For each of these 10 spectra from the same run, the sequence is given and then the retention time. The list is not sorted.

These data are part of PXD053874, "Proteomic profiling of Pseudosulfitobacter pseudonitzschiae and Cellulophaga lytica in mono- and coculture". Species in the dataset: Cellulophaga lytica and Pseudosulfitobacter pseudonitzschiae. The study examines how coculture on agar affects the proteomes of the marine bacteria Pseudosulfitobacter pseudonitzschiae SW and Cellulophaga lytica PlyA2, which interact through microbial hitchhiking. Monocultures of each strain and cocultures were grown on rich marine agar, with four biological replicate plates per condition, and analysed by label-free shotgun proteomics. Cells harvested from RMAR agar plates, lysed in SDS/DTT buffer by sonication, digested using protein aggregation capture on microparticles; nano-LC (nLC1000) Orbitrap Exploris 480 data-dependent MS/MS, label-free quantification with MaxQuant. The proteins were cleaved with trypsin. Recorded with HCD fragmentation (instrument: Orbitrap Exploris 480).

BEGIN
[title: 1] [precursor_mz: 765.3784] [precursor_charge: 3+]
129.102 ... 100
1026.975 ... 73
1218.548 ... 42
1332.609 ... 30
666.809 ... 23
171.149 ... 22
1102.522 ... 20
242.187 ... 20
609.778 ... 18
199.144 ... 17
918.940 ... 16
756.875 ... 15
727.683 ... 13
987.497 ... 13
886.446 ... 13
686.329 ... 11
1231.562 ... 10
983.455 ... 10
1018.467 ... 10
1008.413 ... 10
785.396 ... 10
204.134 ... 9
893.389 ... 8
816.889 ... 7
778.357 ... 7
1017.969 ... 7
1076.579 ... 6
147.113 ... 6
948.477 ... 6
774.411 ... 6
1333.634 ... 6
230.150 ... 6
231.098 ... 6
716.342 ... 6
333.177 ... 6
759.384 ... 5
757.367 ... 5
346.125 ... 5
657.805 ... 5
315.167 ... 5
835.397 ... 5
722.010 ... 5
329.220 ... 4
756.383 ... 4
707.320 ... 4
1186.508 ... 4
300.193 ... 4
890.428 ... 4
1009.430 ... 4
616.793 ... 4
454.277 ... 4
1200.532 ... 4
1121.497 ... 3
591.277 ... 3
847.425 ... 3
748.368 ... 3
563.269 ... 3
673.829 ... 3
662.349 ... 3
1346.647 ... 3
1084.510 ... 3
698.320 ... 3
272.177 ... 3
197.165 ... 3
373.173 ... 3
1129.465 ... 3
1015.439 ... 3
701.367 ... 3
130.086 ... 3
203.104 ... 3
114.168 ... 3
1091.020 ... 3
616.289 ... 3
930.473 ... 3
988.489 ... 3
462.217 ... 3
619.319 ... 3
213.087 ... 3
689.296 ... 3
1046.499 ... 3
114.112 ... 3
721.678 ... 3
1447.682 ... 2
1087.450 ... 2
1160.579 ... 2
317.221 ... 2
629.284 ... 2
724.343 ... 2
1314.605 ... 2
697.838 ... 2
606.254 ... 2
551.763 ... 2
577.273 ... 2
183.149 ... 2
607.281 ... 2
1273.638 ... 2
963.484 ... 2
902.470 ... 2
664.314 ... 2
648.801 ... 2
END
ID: LKSEGFGQTKPLDDNTTEEGK
Certainty: very high, 99%
Ion assignments:
129.102 y1-H2O
1026.975 y19^2+
1218.548 y11
242.187 b2
609.778 y11^2+
918.940 y17^2+
727.683 y20^3+
983.455 y18^2+
1018.467 y19-NH3^2+
1008.413 y9
204.134 y2
893.389 y8
816.889 y15^2+
778.357 y7
1017.969 y19-H2O^2+
1076.579 b10
147.113 y1
948.477 b9
230.150 int(TK)
231.098 int(TE)
333.177 y3
759.384 p-H2O^3+
315.167 y3-H2O
329.220 b3
890.428 y16^2+
1200.532 y11-H2O
1121.497 y10
847.425 b8
563.269 y5
673.829 y12^2+
662.349 b6
1346.647 y12
701.367 b13^2+
130.086 y1-NH3
203.104 int(TT)
1091.020 y20^2+
930.473 b9-H2O
462.217 y4
213.087 int(TE-H2O)
1447.682 y13
724.343 y13^2+
664.314 y6
RT: 15.7 min

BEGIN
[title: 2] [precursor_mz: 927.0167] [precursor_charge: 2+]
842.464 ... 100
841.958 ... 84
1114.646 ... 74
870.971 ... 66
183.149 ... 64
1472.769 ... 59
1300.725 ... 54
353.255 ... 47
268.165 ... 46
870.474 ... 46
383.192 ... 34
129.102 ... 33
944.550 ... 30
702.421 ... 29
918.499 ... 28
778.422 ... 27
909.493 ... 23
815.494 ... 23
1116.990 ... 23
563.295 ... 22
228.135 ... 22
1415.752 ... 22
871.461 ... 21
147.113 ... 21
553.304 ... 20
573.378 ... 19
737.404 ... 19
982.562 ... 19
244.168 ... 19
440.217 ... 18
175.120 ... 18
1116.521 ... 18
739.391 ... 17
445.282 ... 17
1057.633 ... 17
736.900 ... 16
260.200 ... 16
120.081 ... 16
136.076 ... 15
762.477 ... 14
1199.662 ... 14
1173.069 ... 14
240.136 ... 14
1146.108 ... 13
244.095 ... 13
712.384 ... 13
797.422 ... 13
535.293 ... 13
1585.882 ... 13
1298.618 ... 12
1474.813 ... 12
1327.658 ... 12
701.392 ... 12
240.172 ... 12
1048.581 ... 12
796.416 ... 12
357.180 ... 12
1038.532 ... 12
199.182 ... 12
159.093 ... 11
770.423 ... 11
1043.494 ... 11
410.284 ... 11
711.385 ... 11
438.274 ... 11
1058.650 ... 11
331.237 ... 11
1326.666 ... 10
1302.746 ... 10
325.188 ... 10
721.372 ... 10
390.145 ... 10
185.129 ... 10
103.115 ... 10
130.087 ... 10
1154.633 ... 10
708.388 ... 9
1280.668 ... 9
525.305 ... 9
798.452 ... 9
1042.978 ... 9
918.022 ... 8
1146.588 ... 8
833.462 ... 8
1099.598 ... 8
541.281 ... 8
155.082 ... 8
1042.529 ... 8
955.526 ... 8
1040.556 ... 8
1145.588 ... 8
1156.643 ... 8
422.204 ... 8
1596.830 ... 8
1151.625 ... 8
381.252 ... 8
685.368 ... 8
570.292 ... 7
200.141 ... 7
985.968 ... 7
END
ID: LGPIGDWGLEIEKNAIK
Certainty: very high, 99%
Ion assignments:
842.464 y15^2+ 13C
841.958 y15^2+
1114.646 y10
870.971 y16^2+ 13C
1472.769 y13
1300.725 y11
353.255 a4
268.165 b3
870.474 y16^2+
383.192 int(PIGD)
129.102 y1-H2O
944.550 y8
702.421 y6
918.499 p-NH3^2+
909.493 b9
815.494 y7
1415.752 y12
147.113 y1
553.304 b6
573.378 y5
737.404 y13^2+ 13C
739.391 b7
445.282 y4
1057.633 y9
736.900 y13^2+
260.200 y2
797.422 b15^2+
535.293 b6-H2O
1585.882 y14
240.172 a3
796.416 b8
1038.532 b10
159.093 imm(W)
711.385 a7
438.274 b5
331.237 y3
325.188 int(GPIG)
721.372 b7-H2O
185.129 int(AI)
130.087 y1-NH3
708.388 y12^2+
1280.668 b12
525.305 a6
918.022 p-H2O^2+
833.462 y15-NH3^2+
155.082 int(GP)
1151.625 b11
381.252 b4
RT: 39.3 min

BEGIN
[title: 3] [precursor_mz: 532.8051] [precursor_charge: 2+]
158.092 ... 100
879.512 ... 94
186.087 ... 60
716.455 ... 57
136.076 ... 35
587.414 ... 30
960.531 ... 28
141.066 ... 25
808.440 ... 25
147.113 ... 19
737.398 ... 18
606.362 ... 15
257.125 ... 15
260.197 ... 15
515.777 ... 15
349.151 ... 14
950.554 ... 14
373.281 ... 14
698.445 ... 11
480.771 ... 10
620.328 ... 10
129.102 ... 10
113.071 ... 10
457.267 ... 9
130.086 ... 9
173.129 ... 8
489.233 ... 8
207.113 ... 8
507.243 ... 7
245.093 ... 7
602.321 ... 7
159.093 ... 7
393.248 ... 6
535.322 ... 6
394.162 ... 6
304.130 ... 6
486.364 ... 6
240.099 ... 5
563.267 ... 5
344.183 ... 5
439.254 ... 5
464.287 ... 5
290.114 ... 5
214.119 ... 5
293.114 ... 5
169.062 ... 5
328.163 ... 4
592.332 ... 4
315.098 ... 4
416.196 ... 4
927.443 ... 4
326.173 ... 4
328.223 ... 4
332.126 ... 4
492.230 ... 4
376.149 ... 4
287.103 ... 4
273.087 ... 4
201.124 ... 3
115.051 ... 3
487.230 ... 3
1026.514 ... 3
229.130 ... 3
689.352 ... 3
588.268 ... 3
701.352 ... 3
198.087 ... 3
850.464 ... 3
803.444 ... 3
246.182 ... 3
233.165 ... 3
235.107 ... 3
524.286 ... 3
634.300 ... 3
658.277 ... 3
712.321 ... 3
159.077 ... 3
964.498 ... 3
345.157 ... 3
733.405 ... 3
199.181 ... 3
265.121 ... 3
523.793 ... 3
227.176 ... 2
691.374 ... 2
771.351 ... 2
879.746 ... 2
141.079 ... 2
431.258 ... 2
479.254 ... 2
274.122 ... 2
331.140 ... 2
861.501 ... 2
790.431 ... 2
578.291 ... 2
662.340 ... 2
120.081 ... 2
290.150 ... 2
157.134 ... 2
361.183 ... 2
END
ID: NAYETLLIK
Certainty: very high, 99%
Ion assignments:
158.092 a2
879.512 y7
186.087 b2
716.455 y6
136.076 imm(Y)
587.414 y5
147.113 y1
260.197 y2
349.151 b3
950.554 y8
373.281 y3
698.445 y6-H2O
129.102 y1-H2O
457.267 int(ETLL)
130.086 y1-NH3
207.113 int(AY-CO)
507.243 int(YETL)
394.162 int(YET)
486.364 y4
344.183 int(ETL)
293.114 int(YE)
169.062 b2-NH3
326.173 int(ETL-H2O)
328.223 int(TLL)
332.126 b3-NH3
376.149 int(YET-H2O)
235.107 int(AY)
524.286 p-NH3^2+
199.181 int(LL-CO)
523.793 p-H2O^2+
227.176 int(LL)
431.258 y7-H2O^2+
331.140 b3-H2O
861.501 y7-H2O
Looks chimeric with: NAAAMAAAFVK (2+), giving y2 246.182, b3 257.125, b4 328.163, y3 393.248, y4 464.287, y5 535.322, y6 606.362, y7 737.398, y8 808.440
RT: 29.8 min

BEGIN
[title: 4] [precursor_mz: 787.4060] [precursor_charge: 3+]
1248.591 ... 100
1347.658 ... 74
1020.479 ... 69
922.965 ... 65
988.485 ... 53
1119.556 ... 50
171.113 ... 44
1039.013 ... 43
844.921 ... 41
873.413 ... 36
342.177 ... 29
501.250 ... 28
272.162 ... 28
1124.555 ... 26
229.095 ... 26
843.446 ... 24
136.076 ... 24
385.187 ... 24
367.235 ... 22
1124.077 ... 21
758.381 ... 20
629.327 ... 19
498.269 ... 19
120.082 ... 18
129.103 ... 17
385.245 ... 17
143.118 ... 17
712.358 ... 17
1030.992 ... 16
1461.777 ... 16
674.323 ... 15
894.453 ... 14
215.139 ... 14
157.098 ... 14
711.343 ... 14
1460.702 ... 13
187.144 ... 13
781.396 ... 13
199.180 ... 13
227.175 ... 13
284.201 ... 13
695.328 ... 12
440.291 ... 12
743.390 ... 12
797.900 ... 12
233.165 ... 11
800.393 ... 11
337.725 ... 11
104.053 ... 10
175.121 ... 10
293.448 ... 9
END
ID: IGLTMGVNNLVEVFDEKYYR
Certainty: very high, 99%
Ion assignments:
1248.591 y9
1347.658 y10
1020.479 y7
922.965 y15^2+
988.485 y16^2+
1119.556 y8
171.113 b2
1039.013 y17^2+
844.921 y13^2+
873.413 y6
342.177 int(NNL)
501.250 y3
272.162 int(GLT)
229.095 int(NN)
136.076 imm(Y)
385.187 int(GVNN)
367.235 b4-H2O
1124.077 y19^2+
758.381 y5
498.269 b5-H2O
120.082 imm(F)
129.103 int(GV-CO)
385.245 b4
143.118 a2
674.323 y10^2+
894.453 y14^2+
215.139 int(LT)
157.098 int(GV)
187.144 int(LT-CO)
781.396 p-H2O^3+
284.201 b3
104.053 imm(M)
175.121 y1
RT: 47.1 min

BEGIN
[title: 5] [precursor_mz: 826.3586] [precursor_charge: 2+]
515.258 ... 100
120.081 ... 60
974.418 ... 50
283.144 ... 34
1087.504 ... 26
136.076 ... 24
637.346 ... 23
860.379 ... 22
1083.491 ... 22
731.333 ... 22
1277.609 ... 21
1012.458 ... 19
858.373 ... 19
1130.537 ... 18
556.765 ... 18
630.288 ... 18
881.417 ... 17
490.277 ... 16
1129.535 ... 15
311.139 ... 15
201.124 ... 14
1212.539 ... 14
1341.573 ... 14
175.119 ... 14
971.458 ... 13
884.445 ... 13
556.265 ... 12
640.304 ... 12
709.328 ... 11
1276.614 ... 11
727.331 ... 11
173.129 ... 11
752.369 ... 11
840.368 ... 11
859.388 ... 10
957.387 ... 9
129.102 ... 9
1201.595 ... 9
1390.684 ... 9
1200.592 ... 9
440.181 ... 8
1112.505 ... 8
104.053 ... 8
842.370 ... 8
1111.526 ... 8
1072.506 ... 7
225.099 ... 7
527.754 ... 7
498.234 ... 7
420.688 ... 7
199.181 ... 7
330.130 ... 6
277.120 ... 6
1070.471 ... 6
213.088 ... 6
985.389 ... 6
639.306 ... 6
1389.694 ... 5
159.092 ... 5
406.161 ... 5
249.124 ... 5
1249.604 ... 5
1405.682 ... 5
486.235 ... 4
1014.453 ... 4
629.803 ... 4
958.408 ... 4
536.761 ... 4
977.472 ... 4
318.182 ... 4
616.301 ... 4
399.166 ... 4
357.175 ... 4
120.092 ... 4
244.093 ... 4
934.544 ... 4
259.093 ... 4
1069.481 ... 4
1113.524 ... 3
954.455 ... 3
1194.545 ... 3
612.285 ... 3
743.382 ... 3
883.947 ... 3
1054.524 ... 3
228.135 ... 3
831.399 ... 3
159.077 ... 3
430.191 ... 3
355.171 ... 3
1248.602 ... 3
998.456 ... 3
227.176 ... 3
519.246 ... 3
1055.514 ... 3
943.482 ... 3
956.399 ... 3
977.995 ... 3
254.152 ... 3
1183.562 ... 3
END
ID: YFEEAMEDFPFAR
Certainty: very high, 99%
Ion assignments:
120.081 imm(F)
283.144 a2
136.076 imm(Y)
637.346 y5
1083.491 y9
1012.458 y8
881.417 y7
490.277 y4
311.139 b2
1212.539 y10
1341.573 y11
175.119 y1
752.369 y6
440.181 b3
104.053 imm(M)
330.130 int(EEA)
406.161 int(FEE)
RT: 42.2 min

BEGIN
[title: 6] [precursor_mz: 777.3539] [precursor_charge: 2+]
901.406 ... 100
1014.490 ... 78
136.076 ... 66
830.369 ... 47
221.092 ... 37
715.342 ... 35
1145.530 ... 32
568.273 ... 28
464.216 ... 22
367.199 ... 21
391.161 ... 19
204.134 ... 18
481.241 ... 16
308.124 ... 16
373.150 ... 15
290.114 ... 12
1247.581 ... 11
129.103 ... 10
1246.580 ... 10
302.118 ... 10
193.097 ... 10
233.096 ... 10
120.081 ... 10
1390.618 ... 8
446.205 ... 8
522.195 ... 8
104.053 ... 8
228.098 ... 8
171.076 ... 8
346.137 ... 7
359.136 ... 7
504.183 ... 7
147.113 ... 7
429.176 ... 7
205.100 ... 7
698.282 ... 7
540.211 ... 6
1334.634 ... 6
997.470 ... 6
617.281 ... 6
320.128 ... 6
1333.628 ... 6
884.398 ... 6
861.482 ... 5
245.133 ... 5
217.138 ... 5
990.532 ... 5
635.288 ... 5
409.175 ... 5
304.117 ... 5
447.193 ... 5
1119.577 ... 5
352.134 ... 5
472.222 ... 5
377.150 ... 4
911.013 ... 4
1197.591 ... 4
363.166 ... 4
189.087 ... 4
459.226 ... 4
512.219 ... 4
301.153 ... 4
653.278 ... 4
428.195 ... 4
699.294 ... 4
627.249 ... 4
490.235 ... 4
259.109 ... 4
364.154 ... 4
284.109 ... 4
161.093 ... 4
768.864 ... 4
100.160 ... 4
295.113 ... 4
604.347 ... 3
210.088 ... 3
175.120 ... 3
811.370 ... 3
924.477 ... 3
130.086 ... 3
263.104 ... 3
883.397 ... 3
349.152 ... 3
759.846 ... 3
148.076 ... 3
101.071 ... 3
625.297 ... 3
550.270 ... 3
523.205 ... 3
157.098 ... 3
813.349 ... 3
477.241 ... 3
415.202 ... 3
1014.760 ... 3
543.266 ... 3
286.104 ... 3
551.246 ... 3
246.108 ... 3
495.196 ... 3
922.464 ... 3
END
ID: YGSTMLADFSNYGK
Certainty: very high, 99%
Ion assignments:
901.406 y8
1014.490 y9
136.076 imm(Y)
830.369 y7
221.092 b2
715.342 y6
1145.530 y10
568.273 y5
464.216 y4-NH3
367.199 y3
391.161 b4-H2O
204.134 y2
481.241 y4
308.124 b3
290.114 b3-H2O
1247.581 y11 13C
129.103 y1-H2O
1246.580 y11
302.118 int(STM-H2O)
193.097 a2
233.096 int(TM)
120.081 imm(F)
104.053 imm(M)
228.098 int(GST-H2O)
171.076 int(ST-H2O)
147.113 y1
205.100 int(TM-CO)
540.211 b5
997.470 y9-NH3
320.128 int(STM)
245.133 int(ML)
217.138 int(ML-CO)
635.288 b6-H2O
409.175 b4
377.150 int(GSTM)
189.087 int(ST)
512.219 a5
161.093 int(ST-CO)
130.086 y1-NH3
263.104 int(DF)
883.397 y8-H2O
349.152 int(FSN)
813.349 y7-NH3
551.246 y5-NH3
246.108 int(GST)
RT: 34.1 min

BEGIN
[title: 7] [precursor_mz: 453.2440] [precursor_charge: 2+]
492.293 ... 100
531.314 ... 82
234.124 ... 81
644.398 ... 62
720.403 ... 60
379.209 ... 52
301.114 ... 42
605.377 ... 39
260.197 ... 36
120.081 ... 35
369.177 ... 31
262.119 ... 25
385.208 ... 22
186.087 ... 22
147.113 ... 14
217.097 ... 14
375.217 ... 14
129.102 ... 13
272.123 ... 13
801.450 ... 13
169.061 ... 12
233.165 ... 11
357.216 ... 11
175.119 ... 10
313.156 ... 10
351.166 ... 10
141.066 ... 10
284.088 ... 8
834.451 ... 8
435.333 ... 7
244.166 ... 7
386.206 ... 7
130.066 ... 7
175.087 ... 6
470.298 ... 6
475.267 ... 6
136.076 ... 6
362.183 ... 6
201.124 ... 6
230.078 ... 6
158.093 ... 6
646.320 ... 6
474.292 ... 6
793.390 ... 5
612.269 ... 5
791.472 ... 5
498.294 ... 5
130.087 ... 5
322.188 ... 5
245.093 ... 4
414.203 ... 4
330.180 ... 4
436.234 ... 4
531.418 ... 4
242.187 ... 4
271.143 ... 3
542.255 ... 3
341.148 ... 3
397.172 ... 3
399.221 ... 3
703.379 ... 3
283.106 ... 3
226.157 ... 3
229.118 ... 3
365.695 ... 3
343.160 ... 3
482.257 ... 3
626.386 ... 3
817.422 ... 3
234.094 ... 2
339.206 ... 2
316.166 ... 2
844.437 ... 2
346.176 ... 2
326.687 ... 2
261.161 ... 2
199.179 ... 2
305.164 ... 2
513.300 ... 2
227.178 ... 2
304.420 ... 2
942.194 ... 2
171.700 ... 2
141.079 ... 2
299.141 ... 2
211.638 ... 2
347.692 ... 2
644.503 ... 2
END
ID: ANDILGFR
Certainty: high, 90%
Ion assignments:
492.293 y4
720.403 y6
379.209 y3
301.114 b3
605.377 y5
120.081 imm(F)
186.087 b2
169.061 b2-NH3
175.119 y1
284.088 b3-NH3
834.451 y7
475.267 y4-NH3
362.183 y3-NH3
158.093 a2
322.188 y2
397.172 b4-NH3
399.221 int(DILG)
703.379 y6-NH3
283.106 b3-H2O
343.160 int(NDI)
817.422 y7-NH3
305.164 y2-NH3
RT: 29.4 min

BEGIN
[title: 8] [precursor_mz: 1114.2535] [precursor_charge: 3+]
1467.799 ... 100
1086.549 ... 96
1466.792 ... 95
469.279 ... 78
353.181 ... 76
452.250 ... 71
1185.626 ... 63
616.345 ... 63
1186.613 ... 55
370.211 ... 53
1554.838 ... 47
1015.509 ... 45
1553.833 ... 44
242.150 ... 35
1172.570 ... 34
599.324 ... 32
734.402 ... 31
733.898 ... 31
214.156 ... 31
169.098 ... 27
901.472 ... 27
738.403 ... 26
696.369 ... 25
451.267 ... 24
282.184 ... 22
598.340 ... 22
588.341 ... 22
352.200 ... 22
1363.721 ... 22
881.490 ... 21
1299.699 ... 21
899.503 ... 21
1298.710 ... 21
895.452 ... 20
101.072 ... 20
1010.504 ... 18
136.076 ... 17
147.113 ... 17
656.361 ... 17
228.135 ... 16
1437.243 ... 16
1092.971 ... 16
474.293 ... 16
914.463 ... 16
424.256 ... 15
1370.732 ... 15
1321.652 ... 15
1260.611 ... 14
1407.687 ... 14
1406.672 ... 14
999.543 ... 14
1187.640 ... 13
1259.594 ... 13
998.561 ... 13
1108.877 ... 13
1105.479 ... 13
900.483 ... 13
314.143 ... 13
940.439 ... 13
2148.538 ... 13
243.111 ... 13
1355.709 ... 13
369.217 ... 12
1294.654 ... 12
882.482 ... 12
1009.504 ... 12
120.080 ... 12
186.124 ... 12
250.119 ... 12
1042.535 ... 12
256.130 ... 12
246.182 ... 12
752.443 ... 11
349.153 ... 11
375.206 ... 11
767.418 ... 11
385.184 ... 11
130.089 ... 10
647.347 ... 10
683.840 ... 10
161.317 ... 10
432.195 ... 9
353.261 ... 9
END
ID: QIQVFPSVVQNAAQNYSPALVANYTYDLVK
Certainty: very high, 99%
Ion assignments:
1467.799 y13 13C
1086.549 y9
1466.792 y13
469.279 b4
353.181 b3-NH3
452.250 b4-NH3
1185.626 y10
616.345 b5
370.211 b3
1554.838 y14 13C
1015.509 y8
1553.833 y14
242.150 b2
599.324 b5-NH3
734.402 y13^2+ 13C
733.898 y13^2+
214.156 a2
169.098 int(PA)
901.472 y7
738.403 y6
696.369 b6-NH3
451.267 b4-H2O
282.184 int(PAL)
598.340 b5-H2O
352.200 b3-H2O
881.490 b8-H2O
899.503 b8
1298.710 y11
101.072 a1
136.076 imm(Y)
147.113 y1
228.135 int(QV)
474.293 y4
998.561 b9
243.111 int(QN)
369.217 int(SPAL)
882.482 b8-NH3
120.080 imm(F)
1042.535 y19-NH3^2+
256.130 int(SPA)
246.182 y2
349.153 int(ANY)
375.206 int(QVF)
385.184 int(QNAA)
130.089 y1-NH3
RT: 50.3 min

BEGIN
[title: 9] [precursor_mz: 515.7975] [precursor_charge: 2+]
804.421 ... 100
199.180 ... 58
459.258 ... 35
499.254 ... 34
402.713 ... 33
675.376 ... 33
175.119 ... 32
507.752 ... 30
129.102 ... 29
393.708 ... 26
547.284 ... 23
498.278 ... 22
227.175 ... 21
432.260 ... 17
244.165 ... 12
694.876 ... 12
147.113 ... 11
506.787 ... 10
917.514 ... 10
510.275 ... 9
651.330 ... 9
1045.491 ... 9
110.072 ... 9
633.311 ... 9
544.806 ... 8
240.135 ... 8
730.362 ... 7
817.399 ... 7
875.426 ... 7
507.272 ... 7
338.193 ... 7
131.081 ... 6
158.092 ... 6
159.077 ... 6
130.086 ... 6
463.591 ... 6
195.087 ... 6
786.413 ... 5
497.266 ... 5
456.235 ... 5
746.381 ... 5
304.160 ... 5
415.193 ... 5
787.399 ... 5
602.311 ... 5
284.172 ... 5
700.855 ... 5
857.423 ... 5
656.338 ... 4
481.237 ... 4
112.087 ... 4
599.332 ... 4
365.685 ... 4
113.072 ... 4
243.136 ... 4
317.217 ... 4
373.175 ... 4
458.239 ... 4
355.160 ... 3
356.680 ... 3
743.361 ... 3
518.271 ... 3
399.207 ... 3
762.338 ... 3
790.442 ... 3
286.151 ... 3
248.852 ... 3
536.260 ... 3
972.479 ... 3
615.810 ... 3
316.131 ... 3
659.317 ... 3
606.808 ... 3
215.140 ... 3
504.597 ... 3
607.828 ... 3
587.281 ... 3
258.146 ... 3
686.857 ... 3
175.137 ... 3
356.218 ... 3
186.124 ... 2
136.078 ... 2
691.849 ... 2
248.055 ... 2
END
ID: LIEKDKER
Certainty: very high, 99%
Ion assignments:
804.421 y6
199.180 a2
459.258 y7^2+
402.713 y6^2+
675.376 y5
175.119 y1
393.708 y6-H2O^2+
547.284 y4
227.175 b2
432.260 y3
506.787 p-H2O^2+
917.514 y7
240.135 int(EK-H2O)
338.193 y5^2+
158.092 y1-NH3
786.413 y6-H2O
304.160 y2
787.399 y6-NH3
112.087 imm(R-NH3)
599.332 b5
286.151 y2-H2O
258.146 int(EK)
356.218 b3
Looks chimeric with: TGNTKPMSPPHDHK (3+), giving y1 147.113, b2 159.077, y2 284.172, y4 536.260, y5 633.311, y6 730.362, y7 817.399, y9 1045.491
RT: 7.7 min

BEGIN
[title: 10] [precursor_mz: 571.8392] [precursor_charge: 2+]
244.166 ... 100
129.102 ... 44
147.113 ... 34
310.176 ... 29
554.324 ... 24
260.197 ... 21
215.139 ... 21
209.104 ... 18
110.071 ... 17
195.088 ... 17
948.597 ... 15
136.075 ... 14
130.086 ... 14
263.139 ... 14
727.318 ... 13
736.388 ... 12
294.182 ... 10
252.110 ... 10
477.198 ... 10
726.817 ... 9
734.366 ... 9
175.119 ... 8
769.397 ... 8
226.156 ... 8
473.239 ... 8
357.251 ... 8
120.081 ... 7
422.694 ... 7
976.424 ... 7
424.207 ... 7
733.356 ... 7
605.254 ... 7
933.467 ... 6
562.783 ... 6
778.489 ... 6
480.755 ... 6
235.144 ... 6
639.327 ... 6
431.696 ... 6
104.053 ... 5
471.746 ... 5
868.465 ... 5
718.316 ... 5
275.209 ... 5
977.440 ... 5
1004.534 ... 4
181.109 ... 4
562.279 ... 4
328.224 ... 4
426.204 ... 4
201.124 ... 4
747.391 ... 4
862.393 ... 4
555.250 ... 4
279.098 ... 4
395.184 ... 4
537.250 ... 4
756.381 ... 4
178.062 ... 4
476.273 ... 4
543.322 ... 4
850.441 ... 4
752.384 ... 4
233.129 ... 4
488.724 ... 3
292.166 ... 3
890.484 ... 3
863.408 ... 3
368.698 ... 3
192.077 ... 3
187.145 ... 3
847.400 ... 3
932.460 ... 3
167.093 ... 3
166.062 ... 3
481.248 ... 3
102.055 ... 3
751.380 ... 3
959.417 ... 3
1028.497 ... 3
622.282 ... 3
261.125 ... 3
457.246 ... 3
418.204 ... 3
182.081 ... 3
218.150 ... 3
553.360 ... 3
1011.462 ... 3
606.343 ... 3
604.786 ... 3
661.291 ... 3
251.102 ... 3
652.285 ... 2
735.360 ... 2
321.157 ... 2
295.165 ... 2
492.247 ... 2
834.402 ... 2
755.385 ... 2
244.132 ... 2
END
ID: GHGLGLAYVKK
Certainty: very high, 99%
Ion assignments:
129.102 y1-H2O
147.113 y1
110.071 imm(H)
195.088 b2
948.597 y9
136.075 imm(Y)
130.086 y1-NH3
252.110 b3
769.397 b8
357.251 y3-NH3
778.489 y7
868.465 b9
275.209 y2
543.322 y10^2+
850.441 b9-H2O
167.093 a2
751.380 b8-H2O
606.343 b7
RT: 15.0 min